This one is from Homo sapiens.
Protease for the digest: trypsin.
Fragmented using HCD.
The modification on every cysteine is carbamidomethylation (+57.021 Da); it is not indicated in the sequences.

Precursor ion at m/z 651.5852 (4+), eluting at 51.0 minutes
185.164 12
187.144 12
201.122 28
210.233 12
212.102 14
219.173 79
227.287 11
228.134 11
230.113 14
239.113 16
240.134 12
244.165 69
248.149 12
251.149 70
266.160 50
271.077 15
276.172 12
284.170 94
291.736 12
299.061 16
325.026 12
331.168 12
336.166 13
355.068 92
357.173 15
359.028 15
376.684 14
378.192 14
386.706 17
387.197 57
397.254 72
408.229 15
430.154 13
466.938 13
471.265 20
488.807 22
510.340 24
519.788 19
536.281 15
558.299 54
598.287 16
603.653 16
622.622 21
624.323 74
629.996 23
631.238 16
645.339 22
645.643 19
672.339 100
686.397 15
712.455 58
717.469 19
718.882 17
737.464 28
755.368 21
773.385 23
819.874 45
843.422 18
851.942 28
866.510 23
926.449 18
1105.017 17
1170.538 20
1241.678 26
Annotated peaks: b6 = 672.339; y2 = 284.170; y3 = 397.254; b7++ = 387.197; b5 = 558.299; y2-H2O = 266.160; b14++ = 819.874; y6 = 737.464; y14++ = 851.942; y10 = 1241.678; y4 = 510.340; b7 = 773.385; y7 = 866.510; b4 = 471.265; b11-CH4SO = 1170.538; y14-NH3++ = 843.422; int(ENL) = 357.173; b7-H2O++ = 378.192
Matches:
* SRLNSNTQGEM(ox)KFEVENLILHK | almost certain
Modified residues: oxidation on M11 | Calculated mass: 2602.3173 Da | Bond coverage: 12 of 21 | Source protein: Urokinase-type plasminogen activator (PLAU, P00749) | Species: Homo sapiens | Precursor neutral mass: 2602.312 Da